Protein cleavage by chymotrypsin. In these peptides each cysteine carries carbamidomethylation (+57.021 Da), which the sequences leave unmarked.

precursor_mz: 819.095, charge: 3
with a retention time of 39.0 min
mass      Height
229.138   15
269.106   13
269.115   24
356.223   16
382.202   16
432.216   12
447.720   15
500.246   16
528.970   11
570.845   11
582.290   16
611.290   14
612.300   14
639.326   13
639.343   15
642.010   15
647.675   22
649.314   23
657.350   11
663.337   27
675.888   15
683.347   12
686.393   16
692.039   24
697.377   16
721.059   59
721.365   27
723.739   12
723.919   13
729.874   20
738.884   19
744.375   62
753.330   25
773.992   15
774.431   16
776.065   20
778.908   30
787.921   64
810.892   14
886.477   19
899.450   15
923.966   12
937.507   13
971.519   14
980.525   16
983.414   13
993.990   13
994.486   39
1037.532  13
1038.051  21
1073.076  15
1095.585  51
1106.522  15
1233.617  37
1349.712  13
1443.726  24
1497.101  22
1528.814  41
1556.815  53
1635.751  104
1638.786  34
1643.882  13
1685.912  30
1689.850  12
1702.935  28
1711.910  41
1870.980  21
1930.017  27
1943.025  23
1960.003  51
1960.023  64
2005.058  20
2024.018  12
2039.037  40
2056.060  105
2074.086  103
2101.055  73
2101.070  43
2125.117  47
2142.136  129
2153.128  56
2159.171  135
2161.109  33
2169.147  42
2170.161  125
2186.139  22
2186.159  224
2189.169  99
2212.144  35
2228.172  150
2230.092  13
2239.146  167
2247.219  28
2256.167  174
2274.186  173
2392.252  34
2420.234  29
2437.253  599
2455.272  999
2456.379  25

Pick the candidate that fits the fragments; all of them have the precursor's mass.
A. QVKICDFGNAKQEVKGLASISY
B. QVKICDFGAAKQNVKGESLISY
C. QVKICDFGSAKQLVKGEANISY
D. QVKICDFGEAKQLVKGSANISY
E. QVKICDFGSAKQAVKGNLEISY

Result: C, QVKICDFGSAKQLVKGEANISY. How many b and y ions does each candidate match? 11 for A, 10 for B, 16 for C, 12 for D and 11 for E.

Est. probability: 99%
What each peak is: 269.115 y2, 356.223 b3, 382.202 y3, 432.216 y8-18^2, 729.874 b13-17^2, 744.375 b6, 753.330 y7, 778.908 b14-18^2, 787.921 b14^2, 971.519 b18-18^2, 980.525 b18^2, 993.990 y18^2, 1037.532 b19^2, 1106.522 b10, 1556.815 b14-18, 1685.912 b15-17, 1702.935 b15, 1711.910 y16, 1870.980 b17-18, 1943.025 b18-17, 1960.023 b18, 2056.060 b19-18, 2074.086 b19, 2169.147 b20-18, 2170.161 b20-17, 2228.172 y20, 2256.167 b21-18, 2274.186 b21, 2455.272 prec